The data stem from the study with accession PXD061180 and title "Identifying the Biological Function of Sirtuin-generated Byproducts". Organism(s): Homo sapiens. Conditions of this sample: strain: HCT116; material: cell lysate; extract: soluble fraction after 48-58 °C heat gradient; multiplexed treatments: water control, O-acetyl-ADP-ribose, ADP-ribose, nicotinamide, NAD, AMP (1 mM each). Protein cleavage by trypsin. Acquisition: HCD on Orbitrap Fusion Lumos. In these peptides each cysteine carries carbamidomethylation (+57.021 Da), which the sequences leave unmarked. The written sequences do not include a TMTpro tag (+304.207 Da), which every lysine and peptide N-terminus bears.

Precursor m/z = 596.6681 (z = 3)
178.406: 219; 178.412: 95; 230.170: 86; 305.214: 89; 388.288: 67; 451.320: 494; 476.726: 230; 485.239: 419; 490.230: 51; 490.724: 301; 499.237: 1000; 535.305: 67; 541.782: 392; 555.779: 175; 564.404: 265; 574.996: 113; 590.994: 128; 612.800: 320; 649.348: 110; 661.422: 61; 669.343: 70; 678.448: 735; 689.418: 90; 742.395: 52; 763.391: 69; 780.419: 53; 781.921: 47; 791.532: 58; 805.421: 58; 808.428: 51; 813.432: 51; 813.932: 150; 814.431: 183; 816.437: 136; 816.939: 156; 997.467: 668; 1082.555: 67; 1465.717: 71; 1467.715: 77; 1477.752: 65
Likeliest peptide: TENND(-18.01)HINLK, probability 90%
PTMs: dehydration on D5 | Formula: C65[13C]14H128N18[15N]4O24 | Explained intensity: 61% | Backbone bonds with an ion: 7 of 9 | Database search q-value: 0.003 | Protein: Small ubiquitin-related modifier 2 (SUMO2, P61956) | Position in protein: 12-21 | Taxon: Homo sapiens | Precursor neutral mass: 1786.982 Da
Interpreted peaks: 305.21 cleaved tag; 451.32 y1; 490.23 b6-H2O^2; 490.72 b6-NH3^2; 499.24 b6^2; 535.31 b2; 555.78 b7^2; 564.40 y2; 590.99 prec-NH3^3; 612.80 b8^2; 649.35 b3; 661.42 y3-NH3; 669.34 b9^2; 678.45 y3; 763.39 b4; 791.53 y4; 997.47 b6